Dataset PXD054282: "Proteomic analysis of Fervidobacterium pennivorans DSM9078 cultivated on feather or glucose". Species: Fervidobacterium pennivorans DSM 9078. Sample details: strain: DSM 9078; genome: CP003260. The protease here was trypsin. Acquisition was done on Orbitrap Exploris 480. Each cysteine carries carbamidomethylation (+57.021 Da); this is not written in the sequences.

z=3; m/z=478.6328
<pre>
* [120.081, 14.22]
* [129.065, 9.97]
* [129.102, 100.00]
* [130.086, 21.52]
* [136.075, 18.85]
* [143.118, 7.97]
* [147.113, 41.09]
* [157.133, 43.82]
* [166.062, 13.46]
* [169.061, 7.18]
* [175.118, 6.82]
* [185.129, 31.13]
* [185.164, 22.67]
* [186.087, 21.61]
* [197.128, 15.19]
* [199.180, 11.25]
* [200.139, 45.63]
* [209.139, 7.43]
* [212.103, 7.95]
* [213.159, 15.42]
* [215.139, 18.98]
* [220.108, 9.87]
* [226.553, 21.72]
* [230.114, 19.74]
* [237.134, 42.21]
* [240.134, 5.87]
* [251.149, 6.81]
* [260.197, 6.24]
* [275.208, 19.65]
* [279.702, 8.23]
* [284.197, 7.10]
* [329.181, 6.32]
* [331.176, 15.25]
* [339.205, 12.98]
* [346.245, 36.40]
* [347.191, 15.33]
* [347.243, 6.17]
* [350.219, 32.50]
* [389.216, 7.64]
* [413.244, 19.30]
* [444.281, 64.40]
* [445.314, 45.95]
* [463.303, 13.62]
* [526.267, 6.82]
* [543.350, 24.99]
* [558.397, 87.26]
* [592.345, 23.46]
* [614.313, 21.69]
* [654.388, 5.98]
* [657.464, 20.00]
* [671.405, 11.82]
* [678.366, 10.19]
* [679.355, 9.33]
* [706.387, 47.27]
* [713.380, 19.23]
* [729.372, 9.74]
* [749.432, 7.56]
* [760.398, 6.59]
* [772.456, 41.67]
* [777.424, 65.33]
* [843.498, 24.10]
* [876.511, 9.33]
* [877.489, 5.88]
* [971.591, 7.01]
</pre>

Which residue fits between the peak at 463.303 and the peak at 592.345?
gap=129.042; residue=glutamate (E); residue mass=129.043

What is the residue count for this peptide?
Residues: 13.

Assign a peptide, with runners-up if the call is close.
VHLIENAVLVAKK
Match probability: 99%

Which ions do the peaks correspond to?
129.102: y1-H2O
130.086: y1-NH3
147.113: y1
209.139: a2
237.134: b2
275.208: y2
279.702: y5++
284.197: int AVL
346.245: y3
350.219: b3
389.216: b7++
445.314: y4
463.303: b4
558.397: y5
592.345: b5
657.464: y6
706.387: b6
749.432: a7
760.398: b7-NH3
777.424: b7
971.591: y9
Looks chimeric with: LATQVPSIK [z=2] - b2 185.129, y2 260.197, y4 444.281, y5 543.350, y6 671.405, y7 772.456, y8 843.498